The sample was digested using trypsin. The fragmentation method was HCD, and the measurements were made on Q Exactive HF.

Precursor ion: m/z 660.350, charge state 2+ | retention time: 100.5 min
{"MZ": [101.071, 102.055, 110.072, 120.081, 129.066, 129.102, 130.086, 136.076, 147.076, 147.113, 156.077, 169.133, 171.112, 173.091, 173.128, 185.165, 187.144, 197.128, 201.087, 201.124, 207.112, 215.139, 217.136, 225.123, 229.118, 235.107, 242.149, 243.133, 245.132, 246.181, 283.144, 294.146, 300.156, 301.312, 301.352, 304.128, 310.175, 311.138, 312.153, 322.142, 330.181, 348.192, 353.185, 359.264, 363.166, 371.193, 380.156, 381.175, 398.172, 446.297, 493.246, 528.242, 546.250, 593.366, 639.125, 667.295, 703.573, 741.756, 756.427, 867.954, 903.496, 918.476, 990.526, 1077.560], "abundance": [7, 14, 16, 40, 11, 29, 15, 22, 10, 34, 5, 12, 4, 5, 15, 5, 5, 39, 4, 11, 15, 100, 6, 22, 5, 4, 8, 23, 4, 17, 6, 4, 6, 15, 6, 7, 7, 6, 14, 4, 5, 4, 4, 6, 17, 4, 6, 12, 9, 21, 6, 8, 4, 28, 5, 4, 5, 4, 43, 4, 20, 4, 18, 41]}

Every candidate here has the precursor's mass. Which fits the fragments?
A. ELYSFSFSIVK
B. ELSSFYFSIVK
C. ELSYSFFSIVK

ELSSFYFSIVK, listed as B.

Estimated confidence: 0.99
Fragment ions:
102.055 → a1
120.081 → immonium F
129.102 → y1-H2O
130.086 → y1-NH3
136.076 → immonium Y
147.113 → y1
173.128 → LS-CO internal
201.124 → LS internal
207.112 → SF-CO internal
215.139 → a2
225.123 → b2-H2O
235.107 → SF internal
243.133 → b2
246.181 → y2
283.144 → FY-CO internal
304.128 → SSF-H2O internal
311.138 → FY internal
312.153 → b3-H2O
322.142 → SSF internal
330.181 → FSI-H2O internal
348.192 → FSI internal
359.264 → y3
398.172 → SFY internal
446.297 → y4
546.250 → b5-H2O
593.366 → y5
756.427 → y6
903.496 → y7
990.526 → y8
1077.560 → y9